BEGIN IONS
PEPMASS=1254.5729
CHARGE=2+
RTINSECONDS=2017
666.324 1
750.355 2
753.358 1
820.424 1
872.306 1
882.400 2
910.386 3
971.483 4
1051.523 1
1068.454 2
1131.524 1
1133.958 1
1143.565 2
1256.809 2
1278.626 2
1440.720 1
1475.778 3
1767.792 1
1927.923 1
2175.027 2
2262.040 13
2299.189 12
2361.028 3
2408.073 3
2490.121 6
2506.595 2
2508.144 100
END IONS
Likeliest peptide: VM[Oxidation]PFSTAC[Carbamidomethyl]GTPLSNFESNQNYK (0.90)
PTMs: oxidation on M2 and carbamidomethylation on C8; Calculated mass: 2507.1097 Da; Intensity explained: 72%; Bonds covered: 7 of 21; Protein match: Isoleucine--tRNA ligase, cytoplasmic (Iars1, Q8BU30); Residues: 178-199; Protein's organism: Mus musculus; Observed mass: 2507.131 Da
Peak identities: {"y5": 666.324, "b7": 750.355, "y6": 753.358, "y7": 882.400, "b8": 910.386, "b10": 1068.454, "y20^2": 1131.524, "y20": 2262.040, "precursor": 2508.144}

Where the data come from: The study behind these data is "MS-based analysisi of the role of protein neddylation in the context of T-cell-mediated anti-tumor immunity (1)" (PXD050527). Source species: Mus musculus. Conditions of this sample: extract: SDS-PAGE lane, in-gel tryptic digest. Peptides were generated by digestion with trypsin. Measured on timsTOF Pro.